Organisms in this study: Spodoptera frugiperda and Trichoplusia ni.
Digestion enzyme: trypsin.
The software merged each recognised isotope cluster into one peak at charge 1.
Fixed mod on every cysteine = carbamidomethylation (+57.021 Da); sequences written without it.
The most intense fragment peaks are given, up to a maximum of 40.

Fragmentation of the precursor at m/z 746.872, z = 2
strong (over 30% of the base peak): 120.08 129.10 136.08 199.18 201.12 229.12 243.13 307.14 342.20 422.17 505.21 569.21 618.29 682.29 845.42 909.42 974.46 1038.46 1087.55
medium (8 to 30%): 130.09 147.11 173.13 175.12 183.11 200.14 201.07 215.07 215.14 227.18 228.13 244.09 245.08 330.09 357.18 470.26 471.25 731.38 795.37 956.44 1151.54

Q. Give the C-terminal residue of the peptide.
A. Lysine, i.e. K.

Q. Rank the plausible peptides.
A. {"IDILENILM[+15.9949]DCK": "99%"}

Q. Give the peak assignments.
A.
y1-H2O: 129.10
y1-NH3: 130.09
y1: 147.11
int. IL-CO: 199.18
int. NI-CO: 200.14
a2: 201.12
int. LE-CO: 215.14
int. IL: 227.18
int. NI: 228.13
b2: 229.12
int. LE: 243.13
int. EN: 244.09
y2: 307.14
b3: 342.20
int. LEN: 357.18
y3: 422.17
int. ILEN: 470.26
int. DILE: 471.25
y4-CH4SO: 505.21
y4: 569.21
y5-CH4SO: 618.29
y5: 682.29
y6-CH4SO: 731.38
y6: 795.37
y7-CH4SO: 845.42
y7: 909.42
y8-CH4SO: 974.46
y8: 1038.46
y9-CH4SO: 1087.55
y9: 1151.54

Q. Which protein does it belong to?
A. Signal recognition particle subunit SRP68 (LOC118264235, A0A2H1WXZ3, Spodoptera frugiperda), residues 304 to 315 (shared; other genes: 1).

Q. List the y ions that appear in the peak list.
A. y1, y2, y3, y4, y5, y6, y7, y8 and y9.